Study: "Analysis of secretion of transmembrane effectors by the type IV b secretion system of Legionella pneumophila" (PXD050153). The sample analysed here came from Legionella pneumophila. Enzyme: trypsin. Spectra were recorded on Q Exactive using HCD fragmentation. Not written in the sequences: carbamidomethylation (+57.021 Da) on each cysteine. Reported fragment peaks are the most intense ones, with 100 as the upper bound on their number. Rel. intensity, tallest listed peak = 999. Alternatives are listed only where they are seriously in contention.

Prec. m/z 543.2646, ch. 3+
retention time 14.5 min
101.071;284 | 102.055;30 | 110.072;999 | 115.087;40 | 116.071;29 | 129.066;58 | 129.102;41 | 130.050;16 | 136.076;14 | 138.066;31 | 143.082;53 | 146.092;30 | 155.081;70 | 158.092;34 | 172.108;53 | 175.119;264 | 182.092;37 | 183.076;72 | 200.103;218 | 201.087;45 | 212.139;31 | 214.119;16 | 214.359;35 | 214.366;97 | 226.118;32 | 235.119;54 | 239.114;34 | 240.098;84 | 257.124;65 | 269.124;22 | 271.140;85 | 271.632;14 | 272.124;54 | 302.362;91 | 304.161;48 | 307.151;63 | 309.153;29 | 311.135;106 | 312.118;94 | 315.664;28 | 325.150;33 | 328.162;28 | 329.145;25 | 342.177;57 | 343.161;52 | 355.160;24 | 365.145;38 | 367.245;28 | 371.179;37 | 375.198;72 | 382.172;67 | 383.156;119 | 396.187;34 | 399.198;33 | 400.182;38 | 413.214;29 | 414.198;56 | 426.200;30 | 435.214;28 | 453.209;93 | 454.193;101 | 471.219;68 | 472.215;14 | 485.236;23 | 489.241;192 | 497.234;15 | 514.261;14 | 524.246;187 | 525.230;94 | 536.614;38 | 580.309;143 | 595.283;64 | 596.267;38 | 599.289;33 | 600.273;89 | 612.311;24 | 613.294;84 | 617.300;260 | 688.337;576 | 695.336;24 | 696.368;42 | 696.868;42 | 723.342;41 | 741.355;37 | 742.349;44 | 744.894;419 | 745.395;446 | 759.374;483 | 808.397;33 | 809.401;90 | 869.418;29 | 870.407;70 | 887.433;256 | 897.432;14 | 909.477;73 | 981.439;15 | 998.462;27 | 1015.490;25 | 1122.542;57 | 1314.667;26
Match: QAEAAAAQQAAQNAER
How sure: 0.99
Calculated mass: 1626.7710 Da; Matched intensity: 58%; Bond coverage: 13 of 15; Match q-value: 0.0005; Measured neutral mass: 1626.772 Da; Order not fixed by the main ion series: Q1-A2
Ion assignments:
y1 175.119
y2 304.161
y3 375.198
y4 489.241
y5 617.300
y5++ 309.153
y6 688.337
y7 759.374
y8 887.433
y9 1015.490
b2 200.103
b3 329.145
b4 400.182
b5 471.219
b7 613.294
b8 741.355
b9 869.418
y1-NH3 158.092
y4-NH3 472.215
y5-H2O 599.289
y5-NH3 600.273
y7-NH3 742.349
y8-NH3 870.407
y8-H2O++ 435.214
y9-NH3 998.462
b2-H2O 182.092
b2-NH3 183.076
b3-H2O 311.135
b3-NH3 312.118
b4-H2O 382.172
b4-NH3 383.156
b5-H2O 453.209
b5-NH3 454.193
b6-H2O 524.246
b6-NH3 525.230
b7-H2O 595.283
b7-NH3 596.267
b8-H2O 723.342
a1 101.071
a2 172.108
int. AA-CO 115.087
int. AA 143.082
int. AE 201.087
int. AAA 214.119
int. QQ 257.124
int. AAQ 271.140
int. AEA 272.124
int. AQQ 328.162
int. AAAQ 342.177
int. AEAA 343.161
int. AAQQ 399.198
imm. E 102.055
Likely interfering peptide: HPLRPQTTDYIER, 3+, precursor 542.62. Ions: b2 235.119, y4 580.309, y5 695.336, y7 897.432, y9 1122.542